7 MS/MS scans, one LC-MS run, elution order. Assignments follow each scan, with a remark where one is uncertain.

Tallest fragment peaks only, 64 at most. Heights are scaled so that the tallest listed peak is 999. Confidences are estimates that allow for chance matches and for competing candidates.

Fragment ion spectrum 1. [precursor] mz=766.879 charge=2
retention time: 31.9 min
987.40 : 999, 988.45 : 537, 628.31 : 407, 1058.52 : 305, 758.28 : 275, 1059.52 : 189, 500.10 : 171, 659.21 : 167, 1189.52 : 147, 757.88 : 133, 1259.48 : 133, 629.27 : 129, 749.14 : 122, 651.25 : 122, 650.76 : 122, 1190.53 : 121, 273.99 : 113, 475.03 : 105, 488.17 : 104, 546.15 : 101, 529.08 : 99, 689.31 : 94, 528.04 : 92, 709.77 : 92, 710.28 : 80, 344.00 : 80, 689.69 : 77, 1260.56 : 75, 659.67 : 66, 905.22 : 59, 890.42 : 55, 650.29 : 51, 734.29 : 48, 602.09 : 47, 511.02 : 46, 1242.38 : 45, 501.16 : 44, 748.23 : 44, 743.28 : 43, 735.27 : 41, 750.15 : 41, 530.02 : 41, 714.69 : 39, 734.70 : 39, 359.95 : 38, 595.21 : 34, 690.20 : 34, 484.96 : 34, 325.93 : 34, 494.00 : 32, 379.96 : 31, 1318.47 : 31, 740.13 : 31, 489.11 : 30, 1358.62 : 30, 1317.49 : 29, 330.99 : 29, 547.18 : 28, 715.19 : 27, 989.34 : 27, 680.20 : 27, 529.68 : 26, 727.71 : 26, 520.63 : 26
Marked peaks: y2 at 273.99, y4 at 500.10, y5 at 628.31, y6 at 743.28, y7 at 890.42, y8 at 987.40, y9 at 1058.52, y9++ at 529.68, y10 at 1189.52, y10++ at 595.21, y11 at 1317.49, y11++ at 659.21, y12++ at 709.77, b3 at 344.00, b4 at 475.03, b5 at 546.15, b8 at 905.22, b11 at 1259.48, b12 at 1358.62, b5-H2O at 528.04, b5-NH3 at 529.08, b11-NH3 at 1242.38, p-H2O++ at 757.88, y4 isotope at 501.16, b5 isotope at 547.18, y5 isotope at 629.27, y8 isotope at 988.45, y9 isotope at 1059.52, y10 isotope at 1190.53, b11 isotope at 1260.56
Possible sequences: {"NTQMAPFDKPEVR": "99%"}

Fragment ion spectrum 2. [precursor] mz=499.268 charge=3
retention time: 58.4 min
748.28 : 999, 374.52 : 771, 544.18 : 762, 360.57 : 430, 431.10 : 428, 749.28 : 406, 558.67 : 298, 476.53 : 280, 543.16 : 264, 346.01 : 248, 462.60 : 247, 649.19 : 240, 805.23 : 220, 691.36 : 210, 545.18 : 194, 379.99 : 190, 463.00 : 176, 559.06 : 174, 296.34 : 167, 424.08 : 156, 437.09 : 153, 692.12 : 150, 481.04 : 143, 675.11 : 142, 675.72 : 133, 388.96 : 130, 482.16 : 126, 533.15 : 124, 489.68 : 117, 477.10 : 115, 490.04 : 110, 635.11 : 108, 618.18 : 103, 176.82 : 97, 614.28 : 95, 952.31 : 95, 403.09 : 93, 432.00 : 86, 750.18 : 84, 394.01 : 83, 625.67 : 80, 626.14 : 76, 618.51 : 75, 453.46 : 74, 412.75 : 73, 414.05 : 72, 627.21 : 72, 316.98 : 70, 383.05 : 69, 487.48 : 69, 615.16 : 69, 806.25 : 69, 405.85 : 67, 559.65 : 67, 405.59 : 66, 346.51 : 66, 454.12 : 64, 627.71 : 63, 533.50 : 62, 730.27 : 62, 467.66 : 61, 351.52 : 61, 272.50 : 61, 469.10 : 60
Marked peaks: y3 at 316.98, y4 at 431.10, y5 at 544.18, y5++ at 272.50, y6 at 691.36, y7 at 748.28, y8++ at 424.08, y11++ at 558.67, y12++ at 627.71, b3 at 379.99, b4 at 477.10, b6 at 649.19, b8 at 805.23, b8++ at 403.09, b9 at 952.31, b9++ at 476.53, b10++ at 533.15, b12++ at 625.67, b13++ at 675.11, y4-NH3 at 414.05, b8-H2O++ at 394.01, b9-H2O++ at 467.66, b7++ or y7++ at 374.52, y4 isotope at 432.00, y5 isotope at 545.18, y7 isotope at 749.28, b8 isotope at 806.25
Possible sequences: {"IEHPN[Deamidated]GVGFLNAVK": "95%"}

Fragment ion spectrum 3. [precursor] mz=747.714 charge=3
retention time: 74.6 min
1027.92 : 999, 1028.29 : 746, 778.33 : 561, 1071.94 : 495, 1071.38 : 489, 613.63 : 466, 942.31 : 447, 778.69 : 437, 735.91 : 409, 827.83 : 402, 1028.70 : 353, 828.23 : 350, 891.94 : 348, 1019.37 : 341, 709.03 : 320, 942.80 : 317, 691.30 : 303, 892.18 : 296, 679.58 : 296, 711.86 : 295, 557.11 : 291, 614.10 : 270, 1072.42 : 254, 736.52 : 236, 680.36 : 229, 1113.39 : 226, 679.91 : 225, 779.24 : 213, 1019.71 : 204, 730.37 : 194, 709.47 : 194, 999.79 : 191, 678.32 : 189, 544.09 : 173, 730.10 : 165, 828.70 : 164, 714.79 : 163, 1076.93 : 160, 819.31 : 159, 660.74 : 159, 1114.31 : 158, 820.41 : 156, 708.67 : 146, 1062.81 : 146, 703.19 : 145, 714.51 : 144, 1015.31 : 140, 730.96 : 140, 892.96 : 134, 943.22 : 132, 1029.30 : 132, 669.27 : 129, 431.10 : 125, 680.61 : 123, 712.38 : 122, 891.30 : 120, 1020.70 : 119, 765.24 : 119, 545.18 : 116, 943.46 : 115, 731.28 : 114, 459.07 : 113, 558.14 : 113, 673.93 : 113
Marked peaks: y9 at 1113.39, y10++ at 614.10, y11++ at 678.32, y13++ at 778.33, y14++ at 827.83, y15++ at 891.94, y16++ at 942.31, y17++ at 999.79, y18++ at 1027.92, y19++ at 1071.94, b5 at 459.07, b7-NH3 or y11-H2O++ at 669.27, y9 isotope at 1114.31
Possible sequences: {"VSGNTQVTVEIPVHFIN[Deamidated]EEK": "90%"}

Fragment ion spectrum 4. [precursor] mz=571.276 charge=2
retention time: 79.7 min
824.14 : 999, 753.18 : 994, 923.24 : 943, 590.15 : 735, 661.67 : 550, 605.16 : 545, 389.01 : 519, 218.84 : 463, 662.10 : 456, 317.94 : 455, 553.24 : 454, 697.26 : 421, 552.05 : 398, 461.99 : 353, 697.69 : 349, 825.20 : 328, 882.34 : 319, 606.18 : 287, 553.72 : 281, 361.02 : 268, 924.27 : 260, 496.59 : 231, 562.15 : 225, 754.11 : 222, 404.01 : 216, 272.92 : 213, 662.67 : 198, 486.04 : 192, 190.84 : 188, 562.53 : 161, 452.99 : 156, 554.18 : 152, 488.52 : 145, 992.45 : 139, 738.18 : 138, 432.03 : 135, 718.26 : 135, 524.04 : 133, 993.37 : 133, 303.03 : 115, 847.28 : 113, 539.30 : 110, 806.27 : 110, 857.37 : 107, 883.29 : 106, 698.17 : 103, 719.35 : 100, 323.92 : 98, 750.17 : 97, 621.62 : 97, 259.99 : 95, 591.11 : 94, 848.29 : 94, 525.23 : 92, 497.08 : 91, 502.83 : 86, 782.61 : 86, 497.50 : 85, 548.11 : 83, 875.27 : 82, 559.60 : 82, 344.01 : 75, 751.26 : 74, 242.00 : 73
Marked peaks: y3 at 404.01, y4 at 590.15, y5 at 753.18, y6 at 824.14, y7 at 923.24, y7++ at 461.99, b2 at 218.84, b3 at 317.94, b4 at 389.01, b5 at 552.05, b6 at 738.18, b7 at 875.27, a2 at 190.84, a4 at 361.02, a7 at 847.28, b8++ or y8-H2O++ at 488.52, p-H2O++ at 562.15, y4 isotope at 591.11, y5 isotope at 754.11, y6 isotope at 825.20, y7 isotope at 924.27
Possible sequences: {"FAVAYWHTF": "99%"}

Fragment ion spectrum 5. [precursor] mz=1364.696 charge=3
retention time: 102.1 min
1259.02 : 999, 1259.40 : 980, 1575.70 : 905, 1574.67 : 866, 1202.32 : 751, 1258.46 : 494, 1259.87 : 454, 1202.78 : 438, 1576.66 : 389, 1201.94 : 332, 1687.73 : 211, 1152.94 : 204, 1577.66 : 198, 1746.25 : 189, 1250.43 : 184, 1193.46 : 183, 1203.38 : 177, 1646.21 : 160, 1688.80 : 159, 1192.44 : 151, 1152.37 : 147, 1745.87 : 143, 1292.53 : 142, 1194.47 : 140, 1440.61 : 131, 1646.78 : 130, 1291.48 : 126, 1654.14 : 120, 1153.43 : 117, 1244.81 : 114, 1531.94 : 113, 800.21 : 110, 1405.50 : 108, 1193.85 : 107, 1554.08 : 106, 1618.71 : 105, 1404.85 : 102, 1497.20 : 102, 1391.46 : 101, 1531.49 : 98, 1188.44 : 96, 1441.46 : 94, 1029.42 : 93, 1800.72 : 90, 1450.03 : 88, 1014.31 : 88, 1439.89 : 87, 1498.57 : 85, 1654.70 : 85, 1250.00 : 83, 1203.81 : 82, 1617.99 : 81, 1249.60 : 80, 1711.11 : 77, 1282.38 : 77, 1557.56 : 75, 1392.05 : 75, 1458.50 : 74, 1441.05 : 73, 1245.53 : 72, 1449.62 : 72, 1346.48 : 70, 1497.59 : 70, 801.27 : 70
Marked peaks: y8 at 800.21, y10 at 1029.42, y11 at 1192.44, y12 at 1291.48, y15 at 1574.67, y16 at 1687.73, y26++ at 1405.50, y27++ at 1440.61, y28++ at 1497.20, y29++ at 1554.08, y30++ at 1618.71, y31++ at 1654.14, y33++ at 1746.25, b13 at 1282.38, b22++ at 1152.94, b23++ at 1202.32, b24++ at 1259.02, b28++ at 1450.03, b29++ at 1531.94, b31++ at 1646.21, y15-NH3 at 1557.56, b15-H2O at 1449.62, b24-H2O++ at 1250.00, b12-H2O or b23-H2O++ at 1193.46, y8 isotope at 801.27, y15 isotope at 1575.70, y16 isotope at 1688.80
Possible sequences: {"AEDEGVALAEILAGQHGHVN[Deamidated]YEVIPSVVYTQPEIASVGK as its M+1 isotope": "65%", "AEDEGVALAEILAGQ[Deamidated]HGHVNYEVIPSVVYTQPEIASVGK as its M+1 isotope": "15%", "AEDEGVALAEILAGQHGHVNYEVIPSVVYTQ[Deamidated]PEIASVGK as its M+1 isotope": "10%"}

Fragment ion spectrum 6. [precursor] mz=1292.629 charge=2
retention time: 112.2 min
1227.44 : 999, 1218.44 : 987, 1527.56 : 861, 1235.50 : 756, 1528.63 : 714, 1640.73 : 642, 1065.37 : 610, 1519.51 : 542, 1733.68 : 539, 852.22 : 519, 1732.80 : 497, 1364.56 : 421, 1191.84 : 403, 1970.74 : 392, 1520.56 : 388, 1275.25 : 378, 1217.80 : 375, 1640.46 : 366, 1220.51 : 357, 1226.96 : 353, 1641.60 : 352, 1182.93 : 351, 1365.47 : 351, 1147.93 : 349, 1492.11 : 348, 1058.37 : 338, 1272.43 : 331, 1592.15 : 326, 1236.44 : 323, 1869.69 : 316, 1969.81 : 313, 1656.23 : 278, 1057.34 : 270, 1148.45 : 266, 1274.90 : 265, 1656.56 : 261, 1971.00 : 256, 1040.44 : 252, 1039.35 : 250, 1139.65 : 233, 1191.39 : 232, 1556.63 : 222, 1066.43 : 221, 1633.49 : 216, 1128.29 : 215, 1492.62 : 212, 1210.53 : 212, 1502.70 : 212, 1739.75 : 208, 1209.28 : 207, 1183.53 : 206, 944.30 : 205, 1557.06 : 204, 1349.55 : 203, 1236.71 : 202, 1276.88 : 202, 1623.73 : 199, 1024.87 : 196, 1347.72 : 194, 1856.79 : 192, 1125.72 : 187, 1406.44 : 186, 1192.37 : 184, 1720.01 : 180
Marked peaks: y8 at 852.22, y10 at 1065.37, y12 at 1235.50, y13 at 1364.56, y14 at 1527.56, y15 at 1640.73, y16 at 1739.75, y18 at 1969.81, b10 at 944.30, b11 at 1057.34, b12 at 1220.51, b13 at 1349.55, b14 at 1406.44, b15 at 1519.51, b17 at 1732.80, b22++ at 1147.93, b24++ at 1226.96, y15-NH3 at 1623.73, b11-H2O at 1039.35, b11-NH3 at 1040.44, y23++ or b23++ at 1191.39, y10 isotope at 1066.43, y12 isotope at 1236.44, y13 isotope at 1365.47, b15 isotope at 1520.56, y14 isotope at 1528.63, y15 isotope at 1641.60, b17 isotope at 1733.68, y18 isotope at 1970.74
Possible sequences: {"AMNAAGVTEVIYEGINVGDKDFSAL": "99%"}

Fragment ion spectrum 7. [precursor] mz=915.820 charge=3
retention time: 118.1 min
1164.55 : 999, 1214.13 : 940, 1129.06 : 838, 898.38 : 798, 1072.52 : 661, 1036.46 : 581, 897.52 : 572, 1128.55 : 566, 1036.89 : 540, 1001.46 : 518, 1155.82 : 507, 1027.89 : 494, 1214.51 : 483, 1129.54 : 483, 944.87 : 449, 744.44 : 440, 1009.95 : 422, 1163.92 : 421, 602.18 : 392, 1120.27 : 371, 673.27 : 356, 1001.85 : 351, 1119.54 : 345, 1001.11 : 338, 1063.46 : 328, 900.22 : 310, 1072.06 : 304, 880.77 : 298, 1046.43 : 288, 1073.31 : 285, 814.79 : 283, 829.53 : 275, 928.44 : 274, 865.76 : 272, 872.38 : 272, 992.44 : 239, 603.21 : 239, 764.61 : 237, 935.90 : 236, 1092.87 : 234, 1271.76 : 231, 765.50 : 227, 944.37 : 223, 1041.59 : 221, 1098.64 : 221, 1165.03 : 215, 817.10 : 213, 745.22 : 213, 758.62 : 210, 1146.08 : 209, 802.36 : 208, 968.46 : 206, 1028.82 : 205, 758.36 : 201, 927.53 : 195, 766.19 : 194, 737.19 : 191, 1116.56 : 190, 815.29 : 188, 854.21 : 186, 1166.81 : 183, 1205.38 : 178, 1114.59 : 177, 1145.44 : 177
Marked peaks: y6 at 602.18, y7 at 673.27, y8 at 744.44, y10 at 928.44, y11 at 1041.59, y12 at 1098.64, b10 at 927.53, b19++ at 944.87, b20++ at 1001.46, b21++ at 1036.89, b22++ at 1072.52, b23++ at 1129.06, b26++ at 1271.76, y23++ or b24++ at 1164.55, y24++ or b25++ at 1214.13
Possible sequences: {"GFGGVTGHTIETQ[Deamidated]FTLGLALAALAVDGK": "80%"}

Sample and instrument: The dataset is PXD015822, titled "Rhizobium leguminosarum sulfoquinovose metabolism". Sample: Rhizobium cf. leguminosarum. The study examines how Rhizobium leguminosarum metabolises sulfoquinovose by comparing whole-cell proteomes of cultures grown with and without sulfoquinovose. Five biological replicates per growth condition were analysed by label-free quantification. Cleavage enzyme: trypsin. Fragmentation was carried out by CID, with LTQ Orbitrap Elite as the instrument. The fragment scans are low resolution (about ±0.5 m/z).